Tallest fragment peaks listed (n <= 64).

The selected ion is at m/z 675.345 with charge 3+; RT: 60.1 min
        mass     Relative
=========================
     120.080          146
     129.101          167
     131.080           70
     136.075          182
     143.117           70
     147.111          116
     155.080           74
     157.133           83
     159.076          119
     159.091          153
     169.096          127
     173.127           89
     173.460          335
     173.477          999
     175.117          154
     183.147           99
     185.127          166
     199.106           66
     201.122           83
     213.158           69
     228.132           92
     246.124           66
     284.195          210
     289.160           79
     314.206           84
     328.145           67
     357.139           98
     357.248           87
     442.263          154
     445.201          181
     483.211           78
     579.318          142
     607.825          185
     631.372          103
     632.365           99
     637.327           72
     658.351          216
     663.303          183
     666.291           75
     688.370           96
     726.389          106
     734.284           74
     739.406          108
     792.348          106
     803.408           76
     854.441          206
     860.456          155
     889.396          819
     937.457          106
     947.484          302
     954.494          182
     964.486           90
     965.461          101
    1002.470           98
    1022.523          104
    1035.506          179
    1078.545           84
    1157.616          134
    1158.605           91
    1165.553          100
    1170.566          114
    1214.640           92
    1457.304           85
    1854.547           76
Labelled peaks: y(1) = 175.12; y(2) = 289.16; y(6) = 663.30; y(7) = 792.35; y(8) = 889.40; y(8)(2+) = 445.20; y(9) = 1002.47; y(11) = 1170.57; b(6) = 726.39; b(7) = 854.44; b(9) = 1022.52; immonium W = 159.09
Shortlist: {"KNPLSWQPALPETSGENR": 0.90}
Theoretical neutral mass: 2023.0123 Da | Intensity explained: 25% | Protein: Signal peptidase complex subunit 1 (ROHU_012197, A0A498LIS4) | Position in protein: 72-89 | Taxon: Labeo rohita | Neutral mass: 2023.013 Da

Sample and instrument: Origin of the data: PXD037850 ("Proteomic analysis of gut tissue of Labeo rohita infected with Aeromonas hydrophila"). This sample is of Labeo rohita origin. Sample conditions: material: intestine tissue; treatment: vehicle (PBS injection); time: 48 hours post infection. Proteins were subjected to digestion with trypsin. Note that the data were acquired on Orbitrap Fusion with HCD fragmentation.